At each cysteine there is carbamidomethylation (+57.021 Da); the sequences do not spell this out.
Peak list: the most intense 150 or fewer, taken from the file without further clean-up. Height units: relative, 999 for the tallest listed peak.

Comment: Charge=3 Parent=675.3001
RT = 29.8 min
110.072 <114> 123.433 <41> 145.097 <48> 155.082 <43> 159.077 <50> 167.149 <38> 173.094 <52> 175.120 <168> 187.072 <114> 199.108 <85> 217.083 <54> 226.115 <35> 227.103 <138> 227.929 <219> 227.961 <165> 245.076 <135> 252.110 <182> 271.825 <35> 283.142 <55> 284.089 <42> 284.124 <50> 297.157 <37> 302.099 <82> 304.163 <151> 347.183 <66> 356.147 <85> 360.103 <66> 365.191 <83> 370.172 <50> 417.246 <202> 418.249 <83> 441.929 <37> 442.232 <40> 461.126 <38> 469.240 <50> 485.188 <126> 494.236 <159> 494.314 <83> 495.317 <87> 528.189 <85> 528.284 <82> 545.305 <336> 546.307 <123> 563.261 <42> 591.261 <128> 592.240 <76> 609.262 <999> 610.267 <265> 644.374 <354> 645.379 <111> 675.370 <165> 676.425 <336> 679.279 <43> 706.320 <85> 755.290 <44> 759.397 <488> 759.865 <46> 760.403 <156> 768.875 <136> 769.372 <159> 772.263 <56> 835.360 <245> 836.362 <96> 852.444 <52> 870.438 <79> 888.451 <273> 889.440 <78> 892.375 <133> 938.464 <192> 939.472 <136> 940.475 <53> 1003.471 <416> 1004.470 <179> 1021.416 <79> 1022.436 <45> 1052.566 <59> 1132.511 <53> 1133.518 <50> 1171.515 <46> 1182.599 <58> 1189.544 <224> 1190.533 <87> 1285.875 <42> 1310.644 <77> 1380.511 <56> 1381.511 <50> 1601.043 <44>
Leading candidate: HNLEDPEGEDEDVQLER [firm, 99%]
Modified residues: none
Molecular formula: C82H126N24O36
Share of listed intensity explained: 68%
Cleavages seen: 15 of 16
Neutral mass: 2022.878 Da
Cleavage: one end was not made by the enzyme
Stretches of unproven order: H1-N2
Assigned peaks:
110.072 Imm-H
159.077 int EG-CO
175.120 y_1
187.072 int EG
199.108 int PE-CO
217.083 int ED-CO
227.103 int PE
245.076 int ED
252.110 b_2
284.089 int GED-H2O
284.124 int PEG
302.099 int GED
304.163 y_2
347.183 b_3-H2O
360.103 int DED
365.191 b_3
417.246 y_3
418.249 y_3 13C
494.236 b_4
528.284 y_4-NH3
545.305 y_4
546.307 y_4 13C
591.261 b_5-H2O
592.240 b_5-NH3
609.262 b_5
610.267 b_5 13C
644.374 y_5
645.379 y_5 13C
706.320 b_6
759.397 y_6
760.403 y_6 13C
835.360 b_7
836.362 b_7 13C
870.438 y_7-H2O
888.451 y_7
892.375 b_8
1003.471 y_8
1004.470 y_8 13C
1021.416 b_9
1132.511 y_9
1133.518 y_9 13C
1171.515 y_10-H2O
1189.544 y_10
1380.511 b_12
1381.511 b_12 13C

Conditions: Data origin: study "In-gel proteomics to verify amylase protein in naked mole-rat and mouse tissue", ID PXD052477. The study covers Mus musculus and Heterocephalus glaber. Sample conditions: extract: in-gel tryptic digest. Peptides were generated by digestion with trypsin. Peptides were fragmented with HCD and the spectra were recorded on Orbitrap Exploris 480.